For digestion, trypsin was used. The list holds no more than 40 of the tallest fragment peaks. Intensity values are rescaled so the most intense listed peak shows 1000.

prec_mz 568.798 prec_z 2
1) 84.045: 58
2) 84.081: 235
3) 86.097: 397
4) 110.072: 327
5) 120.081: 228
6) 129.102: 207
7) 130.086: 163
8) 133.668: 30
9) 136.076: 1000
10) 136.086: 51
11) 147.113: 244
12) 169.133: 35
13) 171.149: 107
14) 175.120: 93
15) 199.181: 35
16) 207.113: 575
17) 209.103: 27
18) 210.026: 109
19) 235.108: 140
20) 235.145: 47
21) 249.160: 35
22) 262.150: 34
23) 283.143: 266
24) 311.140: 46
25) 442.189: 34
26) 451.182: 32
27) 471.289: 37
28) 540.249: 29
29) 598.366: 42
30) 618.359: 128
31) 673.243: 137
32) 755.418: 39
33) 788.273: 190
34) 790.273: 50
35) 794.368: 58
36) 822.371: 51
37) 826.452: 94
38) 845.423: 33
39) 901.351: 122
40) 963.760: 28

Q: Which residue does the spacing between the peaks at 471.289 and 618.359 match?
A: With a residue mass of 147.068, phenylalanine (F) matches the gap of 147.070.

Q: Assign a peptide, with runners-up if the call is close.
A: YFAHFAGPVK (confident)

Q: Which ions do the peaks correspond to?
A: 136.08 is immonium Y | 110.07 is immonium H | 283.14 is a2 | 147.11 is y1 | 84.08 is immonium K-NH3 | 120.08 is immonium F | 129.10 is y1-H2O | 130.09 is y1-NH3 | 618.36 is y6 | 826.45 is y8 | 794.37 is b7 | 311.14 is b2 | 755.42 is y7 | 471.29 is y5 | 209.10 is int AH

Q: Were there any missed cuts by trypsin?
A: None.

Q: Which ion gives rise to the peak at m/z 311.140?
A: m/z 311.140 is due to b2, that is, the first 2 residues (YF), charge 1+.